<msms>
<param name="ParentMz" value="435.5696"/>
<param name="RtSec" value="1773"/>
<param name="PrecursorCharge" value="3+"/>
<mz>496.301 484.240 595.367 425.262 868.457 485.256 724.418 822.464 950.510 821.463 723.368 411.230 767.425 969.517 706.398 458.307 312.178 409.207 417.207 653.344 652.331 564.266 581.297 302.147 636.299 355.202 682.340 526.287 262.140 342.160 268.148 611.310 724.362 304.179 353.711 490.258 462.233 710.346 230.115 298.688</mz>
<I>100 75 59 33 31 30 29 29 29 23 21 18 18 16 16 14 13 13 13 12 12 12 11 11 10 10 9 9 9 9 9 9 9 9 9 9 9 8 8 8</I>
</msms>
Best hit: (cam)-TPVEPEVAIHR (prob. 75%)
Neutral mass: 1303.687 Da
Identified fragments: 312.178 y2+, 355.202 b3+, 411.230 y7++, 425.262 y3+, 484.240 b4+, 496.301 y4+, 581.297 b5+, 595.367 y5+, 682.340 a6+, 706.398 y6-H2O+, 710.346 b6+, 724.418 y6+, 821.463 y7+, 950.510 y8+

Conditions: The sample under study is from Homo sapiens. Experimental condition: strain: FreeStyle 293-F; material: cells; treatment: glucagon (1-29); dose: 1 µM; time: 10 min. The digesting enzyme was trypsin.